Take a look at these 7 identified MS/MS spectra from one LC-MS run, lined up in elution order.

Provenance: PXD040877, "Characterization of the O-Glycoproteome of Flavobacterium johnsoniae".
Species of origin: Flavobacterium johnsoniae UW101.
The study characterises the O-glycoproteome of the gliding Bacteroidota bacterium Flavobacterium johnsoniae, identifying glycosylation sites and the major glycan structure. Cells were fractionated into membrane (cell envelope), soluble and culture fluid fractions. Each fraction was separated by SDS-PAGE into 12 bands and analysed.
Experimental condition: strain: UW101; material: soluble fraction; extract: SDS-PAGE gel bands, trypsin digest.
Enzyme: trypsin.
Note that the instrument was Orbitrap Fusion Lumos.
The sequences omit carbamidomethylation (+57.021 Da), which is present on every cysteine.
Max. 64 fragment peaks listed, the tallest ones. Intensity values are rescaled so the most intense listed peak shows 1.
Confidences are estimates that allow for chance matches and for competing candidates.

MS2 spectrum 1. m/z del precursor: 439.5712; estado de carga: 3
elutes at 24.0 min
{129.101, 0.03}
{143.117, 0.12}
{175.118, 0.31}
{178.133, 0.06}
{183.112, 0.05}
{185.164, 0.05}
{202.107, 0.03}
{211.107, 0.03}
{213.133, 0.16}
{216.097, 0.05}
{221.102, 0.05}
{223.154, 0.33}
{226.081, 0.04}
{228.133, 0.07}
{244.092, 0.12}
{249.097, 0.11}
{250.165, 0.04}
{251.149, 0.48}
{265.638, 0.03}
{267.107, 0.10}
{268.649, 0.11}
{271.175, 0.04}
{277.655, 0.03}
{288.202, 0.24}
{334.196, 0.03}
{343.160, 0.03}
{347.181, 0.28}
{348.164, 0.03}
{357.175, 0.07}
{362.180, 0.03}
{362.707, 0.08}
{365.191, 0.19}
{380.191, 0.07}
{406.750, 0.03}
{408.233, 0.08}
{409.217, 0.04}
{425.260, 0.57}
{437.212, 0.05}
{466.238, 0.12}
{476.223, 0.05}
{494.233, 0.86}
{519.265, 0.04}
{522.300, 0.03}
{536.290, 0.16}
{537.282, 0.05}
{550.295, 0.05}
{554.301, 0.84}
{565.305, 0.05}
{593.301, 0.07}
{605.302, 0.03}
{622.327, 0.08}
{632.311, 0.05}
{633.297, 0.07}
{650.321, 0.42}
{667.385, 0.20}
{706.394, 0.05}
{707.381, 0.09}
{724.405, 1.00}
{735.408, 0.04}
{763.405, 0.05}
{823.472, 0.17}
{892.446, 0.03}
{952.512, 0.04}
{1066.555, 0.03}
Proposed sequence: HLNEVGIEHLR (confidence 0.99)
Fragment matches: y1 = 175.118 | y3^2 = 213.133 | NE-CO internal = 216.097 | a2 = 223.154 | NE-H2O internal = 226.081 | LN internal = 228.133 | NE internal = 244.092 | EH-H2O internal = 249.097 | b2 = 251.149 | EH internal = 267.107 | y4-H2O^2 = 268.649 | y2-NH3 = 271.175 | y4^2 = 277.655 | y2 = 288.202 | y5^2 = 334.196 | NEV internal = 343.160 | b3-H2O = 347.181 | b3-NH3 = 348.164 | LNE internal = 357.175 | IEH-H2O internal = 362.180 | y6^2 = 362.707 | b3 = 365.191 | IEH internal = 380.191 | y3-NH3 = 408.233 | y3 = 425.260 | GIEH internal = 437.212 | a4 = 466.238 | b4-H2O = 476.223 | b4 = 494.233 | y4-H2O = 536.290 | y4 = 554.301 | a5 = 565.305 | b5 = 593.301 | a6 = 622.327 | b6-H2O = 632.311 | b6-NH3 = 633.297 | b6 = 650.321 | y5 = 667.385 | y6-H2O = 706.394 | y6-NH3 = 707.381 | y6 = 724.405 | a7 = 735.408 | b7 = 763.405 | y7 = 823.472 | b8 = 892.446 | y8 = 952.512 | y9 = 1066.555

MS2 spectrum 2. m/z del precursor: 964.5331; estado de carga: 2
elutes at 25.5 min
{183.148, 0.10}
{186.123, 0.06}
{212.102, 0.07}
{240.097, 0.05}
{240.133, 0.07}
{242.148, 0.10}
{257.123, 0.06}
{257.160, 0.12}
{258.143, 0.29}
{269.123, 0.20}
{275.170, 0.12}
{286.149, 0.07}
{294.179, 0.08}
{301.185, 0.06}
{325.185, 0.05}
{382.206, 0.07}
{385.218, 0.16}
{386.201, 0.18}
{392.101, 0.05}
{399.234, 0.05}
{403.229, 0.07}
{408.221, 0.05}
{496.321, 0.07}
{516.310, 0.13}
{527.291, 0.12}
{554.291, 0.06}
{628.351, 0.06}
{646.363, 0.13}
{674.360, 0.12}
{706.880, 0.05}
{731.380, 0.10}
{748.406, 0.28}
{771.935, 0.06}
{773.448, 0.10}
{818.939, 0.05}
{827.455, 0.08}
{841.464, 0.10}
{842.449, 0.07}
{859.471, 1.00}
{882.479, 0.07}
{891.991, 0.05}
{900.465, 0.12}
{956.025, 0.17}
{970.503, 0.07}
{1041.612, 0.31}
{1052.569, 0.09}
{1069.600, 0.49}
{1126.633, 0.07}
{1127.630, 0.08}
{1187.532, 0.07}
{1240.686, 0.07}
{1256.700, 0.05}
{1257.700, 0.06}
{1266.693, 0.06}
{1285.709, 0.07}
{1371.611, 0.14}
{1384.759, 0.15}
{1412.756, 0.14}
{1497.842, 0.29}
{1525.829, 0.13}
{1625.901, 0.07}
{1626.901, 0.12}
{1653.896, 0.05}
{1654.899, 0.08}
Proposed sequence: ERIQFGKPIGGTQLQQK (confidence 0.99)
Fragment matches: GK internal = 186.123 | IQ internal = 242.148 | QQ internal = 257.123 | y2-H2O = 257.160 | y2-NH3 = 258.143 | b2-NH3 = 269.123 | y2 = 275.170 | b2 = 286.149 | PIGG internal = 325.185 | b3-NH3 = 382.206 | y3-H2O = 385.218 | y3-NH3 = 386.201 | b3 = 399.234 | y3 = 403.229 | y4 = 516.310 | b4 = 527.291 | PIGGTQ internal = 554.291 | a5 = 646.363 | b5 = 674.360 | b13^2 = 706.880 | b6 = 731.380 | b15-NH3^2 = 818.939 | b15^2 = 827.455 | b7-H2O = 841.464 | b7-NH3 = 842.449 | b7 = 859.471 | b16-H2O^2 = 882.479 | precursor-NH3^2 = 956.025 | a9 = 1041.612 | b9-NH3 = 1052.569 | b9 = 1069.600 | b10 = 1126.633 | b10 iso1 = 1127.630 | b12-H2O = 1266.693 | y13-NH3 = 1384.759 | b13 = 1412.756 | a14 = 1497.842 | b14 = 1525.829 | y15-NH3 = 1625.901 | y15-NH3 iso1 = 1626.901 | b15 = 1653.896 | b15 iso1 = 1654.899

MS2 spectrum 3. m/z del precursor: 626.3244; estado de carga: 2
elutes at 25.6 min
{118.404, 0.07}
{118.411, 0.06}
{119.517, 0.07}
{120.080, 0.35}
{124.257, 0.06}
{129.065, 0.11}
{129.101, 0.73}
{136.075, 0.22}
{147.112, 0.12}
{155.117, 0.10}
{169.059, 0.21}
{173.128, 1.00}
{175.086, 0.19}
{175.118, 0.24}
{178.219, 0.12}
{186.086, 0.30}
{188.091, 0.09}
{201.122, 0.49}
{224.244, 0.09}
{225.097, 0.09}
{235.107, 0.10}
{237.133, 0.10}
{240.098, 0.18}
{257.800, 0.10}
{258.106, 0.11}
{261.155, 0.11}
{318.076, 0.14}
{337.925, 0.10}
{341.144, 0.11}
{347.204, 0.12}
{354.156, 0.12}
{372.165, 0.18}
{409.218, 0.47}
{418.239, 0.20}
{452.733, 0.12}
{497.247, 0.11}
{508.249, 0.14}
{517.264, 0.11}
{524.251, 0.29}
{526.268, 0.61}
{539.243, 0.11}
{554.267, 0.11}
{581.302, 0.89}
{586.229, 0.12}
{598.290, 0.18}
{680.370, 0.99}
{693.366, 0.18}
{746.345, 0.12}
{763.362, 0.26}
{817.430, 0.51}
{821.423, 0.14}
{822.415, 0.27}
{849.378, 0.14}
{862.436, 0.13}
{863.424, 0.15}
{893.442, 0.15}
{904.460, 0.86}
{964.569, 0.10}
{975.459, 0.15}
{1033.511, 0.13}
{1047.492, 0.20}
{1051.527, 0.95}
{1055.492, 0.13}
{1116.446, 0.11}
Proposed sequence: TVFSHVYAATR (confidence 0.99)
Fragment matches: immonium F = 120.080 | immonium Y = 136.075 | a2 = 173.128 | y1 = 175.118 | b2 = 201.122 | SH internal = 225.097 | FS internal = 235.107 | HV internal = 237.133 | y3 = 347.204 | FSH-H2O internal = 354.156 | FSH internal = 372.165 | y7^2 = 409.218 | y4 = 418.239 | y8^2 = 452.733 | y9-H2O^2 = 517.264 | y9^2 = 526.268 | b5-H2O = 554.267 | y5 = 581.302 | y6 = 680.370 | y7 = 817.430 | y8 = 904.460 | y9-H2O = 1033.511 | y9 = 1051.527

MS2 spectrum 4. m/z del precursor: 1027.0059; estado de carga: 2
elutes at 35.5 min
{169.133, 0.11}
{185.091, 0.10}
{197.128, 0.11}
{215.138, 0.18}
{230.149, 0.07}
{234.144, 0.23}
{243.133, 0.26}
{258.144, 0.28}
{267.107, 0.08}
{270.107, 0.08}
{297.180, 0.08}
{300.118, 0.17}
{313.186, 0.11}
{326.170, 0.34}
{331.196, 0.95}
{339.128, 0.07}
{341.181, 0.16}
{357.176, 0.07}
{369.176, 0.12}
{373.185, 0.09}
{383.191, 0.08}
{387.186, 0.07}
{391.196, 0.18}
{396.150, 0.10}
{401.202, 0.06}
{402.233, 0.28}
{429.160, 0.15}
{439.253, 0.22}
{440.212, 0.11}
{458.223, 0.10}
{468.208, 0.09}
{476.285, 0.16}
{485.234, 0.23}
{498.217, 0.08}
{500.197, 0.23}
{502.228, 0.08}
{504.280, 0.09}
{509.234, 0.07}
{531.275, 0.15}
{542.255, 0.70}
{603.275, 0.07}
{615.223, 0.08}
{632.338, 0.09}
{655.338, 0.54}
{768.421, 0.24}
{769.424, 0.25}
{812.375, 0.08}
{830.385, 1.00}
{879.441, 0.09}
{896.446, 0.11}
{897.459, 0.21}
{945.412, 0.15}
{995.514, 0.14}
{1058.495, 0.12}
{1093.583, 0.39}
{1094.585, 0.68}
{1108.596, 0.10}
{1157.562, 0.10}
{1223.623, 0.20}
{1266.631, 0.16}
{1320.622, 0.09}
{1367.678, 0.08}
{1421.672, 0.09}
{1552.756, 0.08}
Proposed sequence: KFDIQTYVLDPSDEAPSK (confidence 0.99)
Fragment matches: y2 = 234.144 | DPS internal = 300.118 | y3-H2O = 313.186 | LDP internal = 326.170 | y3 = 331.196 | DIQ internal = 357.176 | b3-H2O = 373.185 | b3 = 391.196 | y4 = 402.233 | PSDE internal = 429.160 | DIQT internal = 458.223 | a4 = 476.285 | PSDEA internal = 500.197 | b4 = 504.280 | y5 = 531.275 | b5 = 632.338 | y8-H2O = 812.375 | y8 = 830.385 | b7 = 896.446 | y9 = 945.412 | b8 = 995.514 | y10 = 1058.495 | b9 = 1108.596 | y11 = 1157.562 | b10 = 1223.623 | y12 = 1320.622 | y13 = 1421.672

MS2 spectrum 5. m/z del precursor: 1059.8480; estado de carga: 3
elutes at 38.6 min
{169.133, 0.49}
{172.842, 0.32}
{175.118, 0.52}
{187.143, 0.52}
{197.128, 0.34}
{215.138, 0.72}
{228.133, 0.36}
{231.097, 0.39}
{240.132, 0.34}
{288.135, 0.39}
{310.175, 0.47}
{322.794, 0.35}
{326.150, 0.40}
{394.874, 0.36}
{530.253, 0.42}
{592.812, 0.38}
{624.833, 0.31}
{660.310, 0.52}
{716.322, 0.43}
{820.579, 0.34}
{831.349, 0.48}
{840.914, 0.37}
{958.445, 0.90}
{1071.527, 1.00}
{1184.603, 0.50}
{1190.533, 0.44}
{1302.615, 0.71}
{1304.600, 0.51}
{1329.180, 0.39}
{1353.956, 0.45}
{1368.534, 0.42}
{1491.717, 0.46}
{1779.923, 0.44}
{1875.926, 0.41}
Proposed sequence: KTNPDDSSLILTEANLYLETKDYDQYK (confidence 0.90)
Fragment matches: y2 = 310.175 | b11^2 = 592.812 | y5 = 716.322 | y6 = 831.349 | b9 = 958.445 | b10 = 1071.527 | b11 = 1184.603 | y10 = 1302.615 | b17 = 1875.926

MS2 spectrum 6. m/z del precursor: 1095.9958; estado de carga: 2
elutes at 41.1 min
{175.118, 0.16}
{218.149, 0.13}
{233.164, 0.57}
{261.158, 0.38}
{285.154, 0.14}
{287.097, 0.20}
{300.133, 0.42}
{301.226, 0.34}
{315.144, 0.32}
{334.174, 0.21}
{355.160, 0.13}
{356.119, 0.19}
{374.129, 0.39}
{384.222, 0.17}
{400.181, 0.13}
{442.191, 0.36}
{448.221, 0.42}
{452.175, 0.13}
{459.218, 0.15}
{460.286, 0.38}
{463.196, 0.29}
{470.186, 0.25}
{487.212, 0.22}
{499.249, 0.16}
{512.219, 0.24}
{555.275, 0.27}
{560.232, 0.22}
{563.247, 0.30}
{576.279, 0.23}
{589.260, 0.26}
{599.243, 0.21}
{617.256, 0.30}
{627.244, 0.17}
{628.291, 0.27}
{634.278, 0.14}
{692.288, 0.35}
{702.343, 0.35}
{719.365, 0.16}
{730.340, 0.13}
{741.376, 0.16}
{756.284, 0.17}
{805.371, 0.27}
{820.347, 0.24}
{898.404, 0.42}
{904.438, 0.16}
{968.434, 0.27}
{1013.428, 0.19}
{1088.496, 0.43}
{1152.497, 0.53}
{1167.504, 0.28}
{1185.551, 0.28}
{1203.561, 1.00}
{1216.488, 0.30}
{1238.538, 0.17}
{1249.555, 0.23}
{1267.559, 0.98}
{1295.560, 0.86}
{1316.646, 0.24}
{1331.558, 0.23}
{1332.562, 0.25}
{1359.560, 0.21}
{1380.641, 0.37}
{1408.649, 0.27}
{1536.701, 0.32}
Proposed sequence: YGIAWGAIGAAM[Oxidation]DCYDTALR (confidence 0.90)
Fragment matches: y1 = 175.118 | b3 = 334.174 | y4 = 460.286 | y7 = 898.404 | y8 = 1013.428 | y10-CH4SO = 1167.504 | y11-CH4SO = 1238.538 | y12-CH4SO = 1295.560 | y12 = 1359.560 | y13-CH4SO = 1408.649 | y15-CH4SO = 1536.701

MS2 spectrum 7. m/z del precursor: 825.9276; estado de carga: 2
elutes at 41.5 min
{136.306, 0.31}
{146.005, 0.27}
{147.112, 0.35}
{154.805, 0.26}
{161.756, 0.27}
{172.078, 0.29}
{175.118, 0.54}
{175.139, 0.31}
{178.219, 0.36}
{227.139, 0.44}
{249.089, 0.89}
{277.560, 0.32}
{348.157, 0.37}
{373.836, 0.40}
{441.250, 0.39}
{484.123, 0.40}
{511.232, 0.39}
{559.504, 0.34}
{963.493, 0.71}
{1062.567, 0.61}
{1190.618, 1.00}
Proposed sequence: M[Oxidation]TVIGAVFGAVGTAGQR (confidence 0.90)
Fragment matches: y1 = 175.118 | b2 = 249.089 | b3 = 348.157 | b10 = 963.493 | b11 = 1062.567 | y13 = 1190.618